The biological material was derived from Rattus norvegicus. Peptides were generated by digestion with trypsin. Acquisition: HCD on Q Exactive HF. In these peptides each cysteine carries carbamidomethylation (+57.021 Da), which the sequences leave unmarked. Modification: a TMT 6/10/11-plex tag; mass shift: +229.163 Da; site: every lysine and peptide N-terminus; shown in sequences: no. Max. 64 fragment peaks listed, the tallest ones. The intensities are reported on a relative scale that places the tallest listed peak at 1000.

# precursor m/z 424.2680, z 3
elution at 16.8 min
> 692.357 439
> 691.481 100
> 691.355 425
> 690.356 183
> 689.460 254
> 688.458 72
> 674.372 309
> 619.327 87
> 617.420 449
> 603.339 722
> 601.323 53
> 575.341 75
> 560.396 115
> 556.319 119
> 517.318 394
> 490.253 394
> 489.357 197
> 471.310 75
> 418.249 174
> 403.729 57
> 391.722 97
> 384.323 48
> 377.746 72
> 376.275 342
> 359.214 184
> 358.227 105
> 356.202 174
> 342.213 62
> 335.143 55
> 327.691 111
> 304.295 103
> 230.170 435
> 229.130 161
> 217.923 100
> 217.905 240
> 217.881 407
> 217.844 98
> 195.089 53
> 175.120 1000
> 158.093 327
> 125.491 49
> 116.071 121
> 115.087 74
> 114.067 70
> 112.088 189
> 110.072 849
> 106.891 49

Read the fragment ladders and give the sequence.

The precursor, m/z 424.2680 with charge state 3+, has neutral mass 1269.782 Da.

Start at 19.018 (water plus a proton) and follow the y series from the C-terminus:
y1 376.275: +357.257 = K(+229.16)
y2 489.357: +113.082 = L/I
y3 560.396: +71.039 = A
y4 617.420: +57.024 = G
Mass difference, last y ion to MH+: 653.37 = an unresolved gap

b ions read from the N-terminal end; the starting point is a proton (1.007):
b2 418.249: +417.242 = a mass that would fit G + M, or S + T, after taking off the terminal +229.16
b3 517.318: +99.069 = V

Across the two ladders, b 517.318 to the complement of y 617.420: 137.06 = H

These steps get as far as [gap 417.242]VHGALK, leaving the gaps open. L is written for L/I.

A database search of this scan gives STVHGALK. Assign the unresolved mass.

417.242: (+229.16)-ST, 417.243 by calculation
The peptide's calculated mass is 1269.781 Da.

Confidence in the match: 99%
Assigned peaks: imm(H) (110.072); y4 (617.420); cleaved tag (230.170); b3 (517.318); y1 (376.275); y2 (489.357); b5(2+) (356.202); b2 (418.249); y3 (560.396); b4(2+) (327.691); b6(2+) (391.722); y5(2+) (377.746)